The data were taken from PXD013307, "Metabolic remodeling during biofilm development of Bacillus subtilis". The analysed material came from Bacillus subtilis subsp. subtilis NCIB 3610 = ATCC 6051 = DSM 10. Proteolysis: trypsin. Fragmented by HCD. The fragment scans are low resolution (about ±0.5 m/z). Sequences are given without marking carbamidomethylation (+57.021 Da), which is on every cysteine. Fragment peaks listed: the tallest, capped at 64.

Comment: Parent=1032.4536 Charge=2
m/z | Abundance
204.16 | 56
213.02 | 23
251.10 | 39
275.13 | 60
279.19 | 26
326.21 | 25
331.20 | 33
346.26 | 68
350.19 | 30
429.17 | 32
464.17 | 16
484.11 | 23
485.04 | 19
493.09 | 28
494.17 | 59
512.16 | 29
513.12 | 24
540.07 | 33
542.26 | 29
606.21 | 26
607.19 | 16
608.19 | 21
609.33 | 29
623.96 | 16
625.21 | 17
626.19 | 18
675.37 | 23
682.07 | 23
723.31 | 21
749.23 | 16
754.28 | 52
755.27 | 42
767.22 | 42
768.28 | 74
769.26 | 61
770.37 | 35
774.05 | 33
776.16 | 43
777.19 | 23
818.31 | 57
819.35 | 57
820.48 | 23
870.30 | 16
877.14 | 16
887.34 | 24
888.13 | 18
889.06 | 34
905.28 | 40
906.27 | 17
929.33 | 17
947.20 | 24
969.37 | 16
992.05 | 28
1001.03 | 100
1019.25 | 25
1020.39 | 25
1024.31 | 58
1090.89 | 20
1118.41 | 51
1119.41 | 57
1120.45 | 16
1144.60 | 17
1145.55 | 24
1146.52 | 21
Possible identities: {"MFACEHENVQPDLM(+15.99)AAGK": 0.99}
Elemental formula: C86H134N24O29S3; Calculated monoisotopic mass: 2062.8911 Da; Explained intensity: 31%; Bond coverage: 12 of 17; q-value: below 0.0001; Protein: L-Lysine--8-amino-7-oxononanoate transaminase (bioK, P53555); Location: 263-280; Organism: Bacillus subtilis
Peaks accounted for:
204.16 y2
251.10 a2
275.13 y3
279.19 b2
346.26 y4
350.19 b3
493.09 y5
606.21 y6
623.96 b10++
776.16 b6
777.19 b6 M+1
818.31 y8
887.34 b7-H2O
905.28 b7
906.27 b7 M+1
929.33 y9-NH3
1019.25 b8
1118.41 b9